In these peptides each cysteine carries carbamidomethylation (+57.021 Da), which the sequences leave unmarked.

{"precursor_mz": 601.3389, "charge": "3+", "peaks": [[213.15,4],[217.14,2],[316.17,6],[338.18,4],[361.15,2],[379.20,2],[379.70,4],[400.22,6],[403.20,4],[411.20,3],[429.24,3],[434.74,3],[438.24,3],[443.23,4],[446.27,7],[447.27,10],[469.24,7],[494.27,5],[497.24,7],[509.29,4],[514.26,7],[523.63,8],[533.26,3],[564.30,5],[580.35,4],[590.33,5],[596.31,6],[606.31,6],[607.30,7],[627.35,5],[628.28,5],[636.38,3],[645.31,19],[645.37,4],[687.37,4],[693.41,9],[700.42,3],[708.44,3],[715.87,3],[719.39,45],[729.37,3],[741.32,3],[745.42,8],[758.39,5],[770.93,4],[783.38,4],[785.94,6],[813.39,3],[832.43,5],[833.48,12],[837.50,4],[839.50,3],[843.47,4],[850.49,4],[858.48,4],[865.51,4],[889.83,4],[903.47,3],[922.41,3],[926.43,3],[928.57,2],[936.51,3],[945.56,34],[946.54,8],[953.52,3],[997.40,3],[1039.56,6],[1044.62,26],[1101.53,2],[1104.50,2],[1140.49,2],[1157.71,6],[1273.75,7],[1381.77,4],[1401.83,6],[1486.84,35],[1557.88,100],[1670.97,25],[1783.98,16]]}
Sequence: MLASQNIVIILCGNKK (secure, 99%)
Modified residues: only the fixed ones
Precursor error: -0.3 ppm
Intensity explained: 55%
Bond coverage: 11 of 15
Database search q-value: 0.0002
Protein: Ras-related protein Rab-4A (RAB4A, P20338)
Species: Homo sapiens
Neutral mass: 1800.995 Da
Order taken from the database: G13-K16
Ions assigned:
217.14  a2+
316.17  b3+
403.20  b4+
429.24  y4-NH3+
443.23  SQNI internal
446.27  y4+
606.31  y5+
628.28  b6-NH3+
636.38  y11++
645.31  b6+
700.42  y12++
719.39  y6+
758.39  b7+
770.93  y14-NH3++
945.56  y8+
953.52  b9-NH3+
1044.62  y9+
1157.71  y10+
1486.84  y13+
1557.88  y14+
1670.97  y15+

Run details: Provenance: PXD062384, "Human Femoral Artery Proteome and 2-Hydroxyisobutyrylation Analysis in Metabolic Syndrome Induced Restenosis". Sample organism: Homo sapiens. Protein digestion was performed with trypsin. Measurements were performed with timsTOF Pro as the instrument. Fragment m/z values are singly charged equivalents where a charge could be assigned, and as recorded otherwise.